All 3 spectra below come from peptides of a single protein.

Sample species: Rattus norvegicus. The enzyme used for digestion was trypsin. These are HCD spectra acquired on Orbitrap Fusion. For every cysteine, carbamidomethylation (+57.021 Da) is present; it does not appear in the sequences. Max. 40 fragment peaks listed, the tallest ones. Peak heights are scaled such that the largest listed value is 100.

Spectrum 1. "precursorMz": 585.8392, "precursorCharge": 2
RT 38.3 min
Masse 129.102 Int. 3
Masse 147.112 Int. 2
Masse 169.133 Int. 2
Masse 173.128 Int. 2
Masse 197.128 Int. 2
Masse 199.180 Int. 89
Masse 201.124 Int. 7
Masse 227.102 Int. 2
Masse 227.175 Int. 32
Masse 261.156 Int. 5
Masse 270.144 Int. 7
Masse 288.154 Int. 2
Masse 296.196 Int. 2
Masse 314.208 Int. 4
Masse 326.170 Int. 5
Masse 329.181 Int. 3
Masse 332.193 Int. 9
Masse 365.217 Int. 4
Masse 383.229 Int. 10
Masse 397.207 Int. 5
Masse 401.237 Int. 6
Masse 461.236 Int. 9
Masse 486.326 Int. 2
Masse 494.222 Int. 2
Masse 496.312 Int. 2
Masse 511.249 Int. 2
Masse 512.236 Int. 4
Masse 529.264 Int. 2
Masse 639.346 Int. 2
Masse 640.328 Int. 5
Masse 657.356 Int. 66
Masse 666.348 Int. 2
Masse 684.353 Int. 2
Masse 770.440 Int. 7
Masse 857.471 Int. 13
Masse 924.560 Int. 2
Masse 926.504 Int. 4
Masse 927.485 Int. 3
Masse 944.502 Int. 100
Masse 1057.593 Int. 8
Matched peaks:
147.112	y1
261.156	y2
332.193	y3
461.236	y4
657.356	y6
329.181	y6++
770.440	y7
857.471	y8
944.502	y9
1057.593	y10
227.175	b2
314.208	b3
401.237	b4
129.102	y1-H2O
639.346	y6-H2O
640.328	y6-NH3
926.504	y9-H2O
927.485	y9-NH3
296.196	b3-H2O
383.229	b4-H2O
496.312	b5-H2O
199.180	a2
169.133	int PV-CO
173.128	int IS-CO
197.128	int PV
201.124	int IS
270.144	int ISS-H2O
288.154	int ISS
326.170	int PVE
397.207	int PVEA
511.249	int PVEAN
Matches:
#1 IISSLPVEANK, probability 0.99

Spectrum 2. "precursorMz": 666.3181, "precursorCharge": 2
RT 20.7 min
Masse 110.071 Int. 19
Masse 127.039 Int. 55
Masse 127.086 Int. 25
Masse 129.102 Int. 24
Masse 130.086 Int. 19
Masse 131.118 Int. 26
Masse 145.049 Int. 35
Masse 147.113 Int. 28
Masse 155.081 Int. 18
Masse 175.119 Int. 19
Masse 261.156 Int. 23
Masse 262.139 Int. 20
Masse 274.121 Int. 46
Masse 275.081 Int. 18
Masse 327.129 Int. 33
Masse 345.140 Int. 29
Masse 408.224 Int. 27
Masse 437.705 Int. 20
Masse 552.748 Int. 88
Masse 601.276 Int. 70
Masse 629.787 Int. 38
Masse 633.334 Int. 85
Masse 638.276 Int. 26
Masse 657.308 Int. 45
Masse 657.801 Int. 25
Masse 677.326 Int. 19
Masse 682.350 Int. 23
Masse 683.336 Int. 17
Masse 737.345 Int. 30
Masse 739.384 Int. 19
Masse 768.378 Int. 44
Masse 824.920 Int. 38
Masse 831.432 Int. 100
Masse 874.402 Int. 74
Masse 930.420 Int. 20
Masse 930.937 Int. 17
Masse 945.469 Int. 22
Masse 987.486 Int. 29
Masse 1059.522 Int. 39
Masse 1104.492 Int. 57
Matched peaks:
147.113	y1
262.139	y2
638.276	y5
737.345	y6
874.402	y7
437.705	y7++
987.486	y8
345.140	b3
129.102	y1-H2O
130.086	y1-NH3
327.129	b3-H2O
677.326	b6-NH3
657.308	parent-H2O++
657.801	parent-NH3++
110.071	imm(H)
Matches:
#1 ENTIHVDNFDK, probability 0.99

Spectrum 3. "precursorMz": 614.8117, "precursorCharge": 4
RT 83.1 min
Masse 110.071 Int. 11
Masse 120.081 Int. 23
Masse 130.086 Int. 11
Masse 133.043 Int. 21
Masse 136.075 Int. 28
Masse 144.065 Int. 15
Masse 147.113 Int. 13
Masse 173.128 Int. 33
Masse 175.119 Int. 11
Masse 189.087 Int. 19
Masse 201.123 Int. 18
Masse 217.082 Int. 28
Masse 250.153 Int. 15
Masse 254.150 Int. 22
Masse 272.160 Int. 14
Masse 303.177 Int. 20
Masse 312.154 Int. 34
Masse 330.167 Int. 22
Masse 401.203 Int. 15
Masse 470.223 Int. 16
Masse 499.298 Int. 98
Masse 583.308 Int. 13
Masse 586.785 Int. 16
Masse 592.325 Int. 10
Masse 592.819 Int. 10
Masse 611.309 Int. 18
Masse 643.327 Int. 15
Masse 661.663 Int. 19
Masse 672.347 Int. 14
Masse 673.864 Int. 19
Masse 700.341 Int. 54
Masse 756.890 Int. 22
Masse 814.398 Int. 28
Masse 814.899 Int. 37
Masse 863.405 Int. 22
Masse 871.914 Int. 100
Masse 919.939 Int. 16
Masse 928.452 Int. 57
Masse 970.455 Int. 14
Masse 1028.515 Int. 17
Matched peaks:
175.119	y1
303.177	y3
499.298	y5
250.153	y5++
586.785	y10++
643.327	y11++
700.341	y12++
756.890	y13++
814.398	y14++
871.914	y15++
928.452	y16++
1028.515	y18++
217.082	b2
330.167	b3
401.203	b4
863.405	y15-NH3++
919.939	y16-NH3++
312.154	b3-H2O
470.223	b5-H2O
583.308	b6-H2O
970.455	b17-H2O++
189.087	a2
173.128	int SI-CO
201.123	int SI
254.150	int PVG
272.160	int IAS
133.043	imm(C(cam))
814.899	y14++ M+1
Matches:
#1 DTIASIIDDLNIRENNCPVGAR, probability 0.99

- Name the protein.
  Collagen alpha-5(VI) chain (Col6a5, A0A0G2JTX7).